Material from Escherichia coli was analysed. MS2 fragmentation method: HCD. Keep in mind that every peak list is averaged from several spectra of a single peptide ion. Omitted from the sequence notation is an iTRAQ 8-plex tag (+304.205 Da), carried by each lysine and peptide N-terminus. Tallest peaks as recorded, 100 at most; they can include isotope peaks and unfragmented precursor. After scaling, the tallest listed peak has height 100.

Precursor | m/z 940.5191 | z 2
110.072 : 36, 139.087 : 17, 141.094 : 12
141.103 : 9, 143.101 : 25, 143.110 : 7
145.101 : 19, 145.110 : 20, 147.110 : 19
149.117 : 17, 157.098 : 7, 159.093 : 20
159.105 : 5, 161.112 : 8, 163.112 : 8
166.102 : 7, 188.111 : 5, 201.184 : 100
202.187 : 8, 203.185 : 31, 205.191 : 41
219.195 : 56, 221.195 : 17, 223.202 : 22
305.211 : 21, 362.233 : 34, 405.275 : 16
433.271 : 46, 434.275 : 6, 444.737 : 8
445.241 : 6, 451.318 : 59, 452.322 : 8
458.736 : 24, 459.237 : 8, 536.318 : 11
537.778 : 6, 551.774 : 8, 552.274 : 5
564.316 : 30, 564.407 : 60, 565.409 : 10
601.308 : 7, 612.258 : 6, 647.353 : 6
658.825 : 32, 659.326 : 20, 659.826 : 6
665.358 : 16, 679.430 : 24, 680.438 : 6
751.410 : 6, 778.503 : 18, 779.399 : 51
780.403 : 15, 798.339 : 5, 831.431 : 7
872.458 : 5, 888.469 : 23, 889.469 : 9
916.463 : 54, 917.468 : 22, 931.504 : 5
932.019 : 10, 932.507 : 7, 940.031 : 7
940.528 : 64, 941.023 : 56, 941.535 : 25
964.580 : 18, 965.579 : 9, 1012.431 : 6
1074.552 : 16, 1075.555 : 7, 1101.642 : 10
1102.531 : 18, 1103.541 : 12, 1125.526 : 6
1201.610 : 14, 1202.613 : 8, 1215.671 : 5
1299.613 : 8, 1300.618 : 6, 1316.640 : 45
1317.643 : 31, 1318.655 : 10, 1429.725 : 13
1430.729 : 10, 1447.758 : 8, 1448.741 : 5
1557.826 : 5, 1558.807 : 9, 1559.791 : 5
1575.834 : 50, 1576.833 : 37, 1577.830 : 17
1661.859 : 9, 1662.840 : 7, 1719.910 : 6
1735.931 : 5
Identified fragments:
H immonium: 110.072
W immonium: 159.093
whole tag: 305.211
b1: 362.233
a2: 405.275
b2: 433.271
b2 13C: 434.275
y1: 451.318
y1 13C: 452.322
b6++: 458.736
b6++ 13C: 459.237
a3: 536.318
b7++: 551.774
b7++ 13C: 552.274
b3: 564.316
y2: 564.407
y2 13C: 565.409
b8++: 601.308
b4-H2O: 647.353
b9++: 658.825
b9++ 13C: 659.326
b9++ 13C2: 659.826
b4: 665.358
y3: 679.430
y3 13C: 680.438
a5: 751.410
y4: 778.503
b5: 779.399
b5 13C: 780.403
a6: 888.469
a6 13C: 889.469
b6: 916.463
b6 13C: 917.468
parent-H2O++: 931.504
parent-NH3++: 932.019
parent-NH3++ 13C: 932.507
parent++: 940.528
parent++ 13C: 941.023
parent++ 13C2: 941.535
y5: 964.580
y5 13C: 965.579
a7: 1074.552
a7 13C: 1075.555
y6: 1101.642
b7: 1102.531
b7 13C: 1103.541
b8: 1201.610
b8 13C: 1202.613
y7: 1215.671
b9-NH3: 1299.613
b9-NH3 13C: 1300.618
b9: 1316.640
b9 13C: 1317.643
b9 13C2: 1318.655
b10: 1429.725
b10 13C: 1430.729
y9: 1447.758
y9 13C: 1448.741
Leading candidate: GAMTNHWVDIK
Probability: 0.99
Mods: only the fixed ones
Molecular formula: C70[13C]14H134N22[15N]2O22S
Explained intensity: 63%
Stretches of unproven order: none